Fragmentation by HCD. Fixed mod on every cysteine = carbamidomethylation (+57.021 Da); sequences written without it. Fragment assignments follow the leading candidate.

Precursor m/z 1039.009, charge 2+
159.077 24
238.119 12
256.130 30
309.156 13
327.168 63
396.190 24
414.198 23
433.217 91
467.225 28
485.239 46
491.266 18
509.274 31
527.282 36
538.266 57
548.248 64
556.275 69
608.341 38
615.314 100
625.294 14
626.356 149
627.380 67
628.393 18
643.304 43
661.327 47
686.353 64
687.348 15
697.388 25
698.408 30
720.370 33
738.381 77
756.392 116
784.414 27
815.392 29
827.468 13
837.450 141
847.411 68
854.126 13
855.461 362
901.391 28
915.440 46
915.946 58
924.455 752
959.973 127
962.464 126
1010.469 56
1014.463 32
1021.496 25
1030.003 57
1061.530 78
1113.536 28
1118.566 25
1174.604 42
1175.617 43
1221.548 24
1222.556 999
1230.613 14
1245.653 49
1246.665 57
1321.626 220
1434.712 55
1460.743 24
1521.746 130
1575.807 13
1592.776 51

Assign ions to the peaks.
[(433.217, "y4"), (548.248, "y5"), (661.327, "y6"), (847.411, "y7"), (1010.469, "y8"), (1222.556, "y10"), (1321.626, "y11"), (1434.712, "y12"), (1521.746, "y13"), (1592.776, "y14"), (924.455, "y17++"), (959.973, "y18++"), (159.077, "b2"), (327.168, "b4"), (485.239, "b6"), (556.275, "b7"), (643.304, "b8"), (756.392, "b9"), (855.461, "b10"), (1230.613, "b13"), (915.440, "y17-H2O++"), (915.946, "y17-NH3++"), (309.156, "b4-H2O"), (467.225, "b6-H2O"), (538.266, "b7-H2O"), (625.294, "b8-H2O"), (738.381, "b9-H2O"), (837.450, "b10-H2O"), (615.314, "a8"), (827.468, "a10"), (1030.003, "parent-H2O++"), (238.119, "internal PGT-H2O"), (256.130, "internal PGT"), (414.198, "internal PGTAS"), (527.282, "internal PGTASL")]

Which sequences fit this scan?
SAAPGTASLVPDYWIDGSNR, confident